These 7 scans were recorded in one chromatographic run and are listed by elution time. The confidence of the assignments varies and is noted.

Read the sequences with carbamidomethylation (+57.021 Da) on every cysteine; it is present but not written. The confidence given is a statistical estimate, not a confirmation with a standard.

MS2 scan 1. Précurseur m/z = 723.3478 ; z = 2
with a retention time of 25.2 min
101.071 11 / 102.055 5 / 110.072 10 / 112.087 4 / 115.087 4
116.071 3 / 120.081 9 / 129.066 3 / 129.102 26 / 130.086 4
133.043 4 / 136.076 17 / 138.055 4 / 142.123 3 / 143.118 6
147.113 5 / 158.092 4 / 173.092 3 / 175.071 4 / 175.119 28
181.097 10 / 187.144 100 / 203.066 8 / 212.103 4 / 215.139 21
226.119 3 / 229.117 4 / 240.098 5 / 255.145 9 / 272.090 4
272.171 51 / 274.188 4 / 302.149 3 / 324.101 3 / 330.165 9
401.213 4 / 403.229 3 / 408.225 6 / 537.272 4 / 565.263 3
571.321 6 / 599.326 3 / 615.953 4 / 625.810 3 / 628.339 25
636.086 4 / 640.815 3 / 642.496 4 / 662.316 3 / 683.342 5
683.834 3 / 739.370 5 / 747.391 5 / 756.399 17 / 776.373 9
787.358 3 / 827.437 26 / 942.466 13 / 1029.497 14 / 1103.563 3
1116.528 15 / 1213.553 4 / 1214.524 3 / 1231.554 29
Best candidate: TLDSSDAQGGLEPR
Certainty: secure, 99%
Mods: none | Molecular formula: C58H96N18O25 | Monoisotopic mass: 1444.6794 Da | Bond coverage: 11 of 13
Assignments:
m/z 187.144: a2+
m/z 272.171: y2+
m/z 1231.554: y12+
m/z 175.119: y1+
m/z 827.437: y8+
m/z 628.339: y6+
m/z 215.139: b2+
m/z 756.399: y7+
m/z 1116.528: y11+
m/z 1029.497: y10+
m/z 942.466: y9+
m/z 101.071: imm(Q)
m/z 330.165: b3+
m/z 255.145: y2-NH3+
m/z 203.066: internal-DS
m/z 571.321: y5+
m/z 102.055: imm(E)
m/z 739.370: y7-NH3+
m/z 158.092: y1-NH3+
m/z 175.071: internal-SS
m/z 229.117: internal-LD
m/z 401.213: y3+
m/z 1213.553: y12-H2O+
m/z 112.087: imm(R-NH3)
m/z 1214.524: y12-NH3+

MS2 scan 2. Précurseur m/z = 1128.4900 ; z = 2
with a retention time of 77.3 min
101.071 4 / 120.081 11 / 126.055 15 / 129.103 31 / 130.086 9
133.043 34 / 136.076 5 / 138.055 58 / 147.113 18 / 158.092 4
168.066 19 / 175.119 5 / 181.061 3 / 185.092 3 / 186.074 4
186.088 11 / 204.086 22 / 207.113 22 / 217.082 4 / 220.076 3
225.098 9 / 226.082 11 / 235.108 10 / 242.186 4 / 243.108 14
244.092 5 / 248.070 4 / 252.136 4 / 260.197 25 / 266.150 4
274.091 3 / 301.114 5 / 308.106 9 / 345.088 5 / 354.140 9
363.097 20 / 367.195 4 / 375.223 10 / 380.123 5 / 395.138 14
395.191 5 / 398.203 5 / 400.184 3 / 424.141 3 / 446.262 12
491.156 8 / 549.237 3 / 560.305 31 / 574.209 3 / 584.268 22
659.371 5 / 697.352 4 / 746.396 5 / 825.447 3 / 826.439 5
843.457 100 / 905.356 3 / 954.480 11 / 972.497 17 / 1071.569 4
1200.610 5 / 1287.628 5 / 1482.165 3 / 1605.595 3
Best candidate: SFCSDQNESEVEPSVNADLK picked at isotope +1
Certainty: favoured, 65%
Alternatives: SFCSDQN(deam)ESEVEPSVNADLK - outside chance, 15%; SFCSDQ(deam)NESEVEPSVNADLK - outside chance, 10%
Assignments under the best match:
m/z 843.457: y8+
m/z 133.043: imm(C(cam))
m/z 129.103: y1-H2O+
m/z 560.305: y5+
m/z 260.197: y2+
m/z 584.268: internal-PSVNAD
m/z 207.113: a2+
m/z 363.097: internal-CSD
m/z 147.113: y1+
m/z 972.497: y9+
m/z 395.138: b3+
m/z 243.108: internal-QN
m/z 446.262: y4+
m/z 186.088: internal-NA
m/z 954.480: y9-H2O+
m/z 120.081: imm(F)
m/z 375.223: y3+
m/z 235.108: b2+
m/z 130.086: y1-NH3+
m/z 308.106: internal-FC
m/z 491.156: internal-CSDQ
m/z 826.439: y8-NH3+
m/z 746.396: y7+
m/z 345.088: internal-CSD-H2O
m/z 301.114: internal-NAD
m/z 398.203: internal-PSVN
m/z 244.092: internal-DQ
m/z 1200.610: y11+
m/z 659.371: y6+
m/z 1071.569: y10+
m/z 248.070: internal-CS
m/z 217.082: internal-ES
m/z 101.071: imm(Q)
m/z 158.092: internal-NA-CO
m/z 242.186: y2-H2O+
m/z 400.184: internal-VNAD
m/z 185.092: internal-PS
m/z 220.076: internal-CS-CO
m/z 825.447: y8-H2O+

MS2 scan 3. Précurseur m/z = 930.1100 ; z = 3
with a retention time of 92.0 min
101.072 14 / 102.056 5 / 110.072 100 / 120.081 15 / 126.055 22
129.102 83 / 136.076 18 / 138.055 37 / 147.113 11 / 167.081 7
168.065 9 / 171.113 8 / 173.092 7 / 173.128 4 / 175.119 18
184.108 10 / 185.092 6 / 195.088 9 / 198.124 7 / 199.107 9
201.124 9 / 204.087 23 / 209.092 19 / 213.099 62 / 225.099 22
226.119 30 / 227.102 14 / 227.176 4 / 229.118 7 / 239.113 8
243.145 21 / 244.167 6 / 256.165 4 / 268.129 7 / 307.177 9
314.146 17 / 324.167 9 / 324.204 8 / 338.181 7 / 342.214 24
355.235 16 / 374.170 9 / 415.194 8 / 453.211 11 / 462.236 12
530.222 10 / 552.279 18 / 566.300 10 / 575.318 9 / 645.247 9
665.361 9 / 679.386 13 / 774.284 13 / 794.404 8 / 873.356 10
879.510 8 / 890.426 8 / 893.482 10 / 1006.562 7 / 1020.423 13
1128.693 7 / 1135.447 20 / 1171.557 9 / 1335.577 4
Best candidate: NKVSHIDVITAEM(ox)AKDFVEDDTTHG
Certainty: secure, 99%
Mods: oxidation on M13 | Molecular formula: C118H186N32O44S | Monoisotopic mass: 2787.3021 Da | Bond coverage: 16 of 24
Assignments:
m/z 110.072: imm(H)
m/z 213.099: y2+
m/z 226.119: b2-NH3+
m/z 342.214: b3+
m/z 225.099: internal-SH
m/z 243.145: b2+
m/z 1135.447: y10+
m/z 314.146: y3+
m/z 120.081: imm(F)
m/z 679.386: b6+
m/z 1020.423: y9+
m/z 774.284: y7+
m/z 462.236: internal-AKDF
m/z 453.211: internal-SHID
m/z 566.300: b5+
m/z 893.482: b8+
m/z 873.356: y8+
m/z 530.222: y5+
m/z 324.167: internal-VSH
m/z 195.088: y2-H2O+
m/z 645.247: y6+
m/z 201.124: internal-ID-CO
m/z 415.194: y4+
m/z 324.204: b3-H2O+
m/z 239.113: internal-TH
m/z 794.404: b7+
m/z 1006.562: b9+
m/z 173.092: internal-TA
m/z 338.181: internal-SHI
m/z 229.118: internal-ID
m/z 102.056: imm(E)

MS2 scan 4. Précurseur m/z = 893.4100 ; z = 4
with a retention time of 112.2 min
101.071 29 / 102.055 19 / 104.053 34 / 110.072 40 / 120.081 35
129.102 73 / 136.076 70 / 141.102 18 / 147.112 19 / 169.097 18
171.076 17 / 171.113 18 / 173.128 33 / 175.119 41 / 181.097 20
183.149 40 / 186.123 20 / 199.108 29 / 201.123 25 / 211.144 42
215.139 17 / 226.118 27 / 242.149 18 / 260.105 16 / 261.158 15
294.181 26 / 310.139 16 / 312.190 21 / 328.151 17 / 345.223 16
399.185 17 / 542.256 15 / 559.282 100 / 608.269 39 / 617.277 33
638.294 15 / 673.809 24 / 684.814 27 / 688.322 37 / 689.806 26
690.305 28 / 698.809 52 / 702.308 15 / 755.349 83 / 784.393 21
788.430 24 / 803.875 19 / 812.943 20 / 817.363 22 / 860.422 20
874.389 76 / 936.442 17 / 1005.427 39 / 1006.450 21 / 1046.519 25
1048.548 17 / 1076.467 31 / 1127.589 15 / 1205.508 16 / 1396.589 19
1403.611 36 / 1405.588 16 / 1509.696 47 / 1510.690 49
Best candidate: SGSYHVREESTYLPLTSMQPTEAMGEEPSRAE picked at isotope +1
Certainty: probable, 90%
Mods: none | Molecular formula: C150H233N41O56S2 | Monoisotopic mass: 3568.6086 Da | Bond coverage: 13 of 31
Assignments:
m/z 559.282: y5+
m/z 755.349: b13++
m/z 874.389: y8+
m/z 136.076: imm(Y)
m/z 698.809: b12++
m/z 1510.690: y27-H2O++
m/z 1509.696: b13+
m/z 211.144: internal-LP
m/z 110.072: imm(H)
m/z 183.149: internal-LP-CO
m/z 1005.427: y9+
m/z 608.269: b11-H2O++
m/z 688.322: y6+
m/z 1403.611: y13+
m/z 104.053: imm(M)
m/z 617.277: b11++
m/z 1076.467: y10+
m/z 101.071: imm(Q)
m/z 199.108: internal-PT
m/z 690.305: b12-H2O++ M+1
m/z 226.118: internal-QP
m/z 689.806: b12-H2O++
m/z 294.181: internal-PLT-H2O
m/z 817.363: y7+
m/z 312.190: internal-PLT
m/z 860.422: b15++
m/z 181.097: internal-PT-H2O
m/z 803.875: b14++
m/z 102.055: imm(E)
m/z 171.113: internal-PT-CO
m/z 328.151: internal-PTE
m/z 215.139: internal-LT
m/z 399.185: internal-PTEA
m/z 260.105: internal-MQ
m/z 310.139: internal-PTE-H2O
m/z 1205.508: y11+
m/z 702.308: y13++
m/z 542.256: y5-NH3+

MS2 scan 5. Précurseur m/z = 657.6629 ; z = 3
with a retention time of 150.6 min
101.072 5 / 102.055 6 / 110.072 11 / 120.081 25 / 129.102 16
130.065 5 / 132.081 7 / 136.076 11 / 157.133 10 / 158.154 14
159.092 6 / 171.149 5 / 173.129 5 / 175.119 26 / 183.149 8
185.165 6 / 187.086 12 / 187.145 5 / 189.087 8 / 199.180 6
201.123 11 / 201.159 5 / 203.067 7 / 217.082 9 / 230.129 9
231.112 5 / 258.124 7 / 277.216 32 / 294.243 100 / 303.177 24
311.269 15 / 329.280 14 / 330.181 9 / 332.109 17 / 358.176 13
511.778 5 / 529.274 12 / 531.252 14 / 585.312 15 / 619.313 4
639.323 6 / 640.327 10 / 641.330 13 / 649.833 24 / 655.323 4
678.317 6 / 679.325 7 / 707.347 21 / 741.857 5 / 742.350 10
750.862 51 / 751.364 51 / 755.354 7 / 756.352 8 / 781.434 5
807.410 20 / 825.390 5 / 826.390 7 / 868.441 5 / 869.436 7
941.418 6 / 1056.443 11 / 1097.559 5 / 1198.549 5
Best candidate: (pyro)-QFVLSDEFSHLRPEQR
Certainty: secure, 99%
Mods: cyclisation to pyroglutamate on the N-terminus | Molecular formula: C88H131N25O27 | Monoisotopic mass: 1969.9646 Da | Bond coverage: 9 of 15
Assignments:
m/z 751.364: y12++ M+1
m/z 750.862: y12++
m/z 175.119: y1+
m/z 120.081: imm(F)
m/z 649.833: y10++
m/z 303.177: y2+
m/z 707.347: y11++
m/z 807.410: y13++
m/z 332.109: internal-SDE
m/z 585.312: y9++
m/z 358.176: b3+
m/z 529.274: y4+
m/z 110.072: imm(H)
m/z 742.350: y12-NH3++
m/z 330.181: a3+
m/z 826.390: b14-NH3++
m/z 102.055: imm(E)
m/z 101.072: imm(Q)
m/z 231.112: a2+
m/z 741.857: y12-H2O++
m/z 781.434: y6-NH3+
m/z 511.778: y8++

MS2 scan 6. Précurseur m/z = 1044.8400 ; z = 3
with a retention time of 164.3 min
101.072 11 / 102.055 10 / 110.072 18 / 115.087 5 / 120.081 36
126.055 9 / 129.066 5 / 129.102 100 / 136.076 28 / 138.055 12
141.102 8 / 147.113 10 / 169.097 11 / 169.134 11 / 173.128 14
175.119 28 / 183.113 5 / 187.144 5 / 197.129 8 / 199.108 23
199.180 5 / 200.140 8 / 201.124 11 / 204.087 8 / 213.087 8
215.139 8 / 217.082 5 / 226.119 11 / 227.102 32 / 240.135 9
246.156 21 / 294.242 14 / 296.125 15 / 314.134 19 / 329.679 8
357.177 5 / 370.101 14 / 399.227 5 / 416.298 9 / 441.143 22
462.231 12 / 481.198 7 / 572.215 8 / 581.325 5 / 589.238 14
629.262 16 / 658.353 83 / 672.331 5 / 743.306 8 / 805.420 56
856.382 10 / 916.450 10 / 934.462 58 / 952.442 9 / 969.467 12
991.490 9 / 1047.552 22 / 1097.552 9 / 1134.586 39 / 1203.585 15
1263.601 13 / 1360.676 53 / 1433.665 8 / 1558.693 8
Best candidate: (ac)-RCDLKENLLKDNCAPESIEFPVSEAR
Certainty: probable, 85%
Alternatives: another sequence or form - outside chance, 15%
Mods: acetylation on the N-terminus | Molecular formula: C132H214N38O46S2 | Monoisotopic mass: 3131.5016 Da | Bond coverage: 9 of 25
Assignments:
m/z 658.353: y6+
m/z 934.462: y8+
m/z 805.420: y7+
m/z 1360.676: y12+
m/z 1134.586: y10+
m/z 120.081: imm(F)
m/z 227.102: internal-PE
m/z 175.119: y1+
m/z 199.108: internal-PE-CO
m/z 1047.552: y9+
m/z 246.156: y2+
m/z 314.134: internal-PES
m/z 296.125: internal-PES-H2O
m/z 173.128: internal-SI-CO
m/z 462.231: y4+
m/z 169.097: internal-AP
m/z 169.134: internal-PV-CO
m/z 201.124: internal-SI
m/z 102.055: imm(E)
m/z 916.450: y8-H2O+
m/z 329.679: y6++
m/z 141.102: internal-AP-CO
m/z 197.129: internal-PV
m/z 217.082: internal-ES
m/z 183.113: internal-SI-H2O
m/z 672.331: y12-NH3++
m/z 357.177: internal-ENL

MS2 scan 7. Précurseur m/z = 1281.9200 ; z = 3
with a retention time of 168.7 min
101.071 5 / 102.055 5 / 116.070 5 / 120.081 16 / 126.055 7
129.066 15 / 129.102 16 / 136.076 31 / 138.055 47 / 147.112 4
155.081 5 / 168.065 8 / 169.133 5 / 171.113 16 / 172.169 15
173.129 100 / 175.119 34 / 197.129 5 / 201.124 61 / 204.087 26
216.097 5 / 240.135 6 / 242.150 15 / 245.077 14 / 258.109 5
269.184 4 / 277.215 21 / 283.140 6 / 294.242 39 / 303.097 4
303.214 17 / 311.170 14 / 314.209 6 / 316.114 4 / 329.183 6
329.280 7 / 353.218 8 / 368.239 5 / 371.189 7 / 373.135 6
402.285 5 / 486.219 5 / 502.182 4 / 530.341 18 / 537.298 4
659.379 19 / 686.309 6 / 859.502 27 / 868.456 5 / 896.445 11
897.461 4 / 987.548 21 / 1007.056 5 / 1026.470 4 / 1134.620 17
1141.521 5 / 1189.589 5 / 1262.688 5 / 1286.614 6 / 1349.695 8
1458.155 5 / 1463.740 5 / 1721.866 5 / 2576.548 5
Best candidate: SIIGAEDEDFENELETNSEEQ(deam)NSQFQSLEQVKR
Certainty: uncertain, 50%
Alternatives: SIIGAEDEDFENELETNSEEQNSQFQSLEQVKR picked at isotope +1 - outside chance, 20%; SIIGAEDEDFENELETN(deam)SEEQNSQFQSLEQVKR - outside chance, 15%; SIIGAEDEDFENELETNSEEQN(deam)SQFQSLEQVKR - outside chance, 10%
Assignments under the best match:
m/z 173.129: a2+
m/z 201.124: b2+
m/z 175.119: y1+
m/z 859.502: y7+
m/z 987.548: y8+
m/z 659.379: y5+
m/z 530.341: y4+
m/z 303.214: y2+
m/z 1134.620: y9+
m/z 171.113: internal-IG
m/z 120.081: imm(F)
m/z 242.150: internal-IGA
m/z 129.066: internal-GA
m/z 245.077: internal-ED
m/z 311.170: internal-QSL-H2O
m/z 353.218: b4-H2O+
m/z 1349.695: y11+
m/z 373.135: internal-ENE
m/z 314.209: b3+
m/z 329.183: internal-QSL
m/z 1262.688: y10+
m/z 1463.740: y12+
m/z 1721.866: y14+
m/z 102.055: imm(E)
m/z 101.071: imm(Q)
m/z 402.285: y3+
m/z 1141.521: y19++
m/z 216.097: internal-TN
m/z 486.219: internal-ENEL
m/z 258.109: internal-EQ
m/z 316.114: internal-AED
m/z 1026.470: y17++

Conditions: Sample: Homo sapiens. The peptide ions were fragmented by HCD.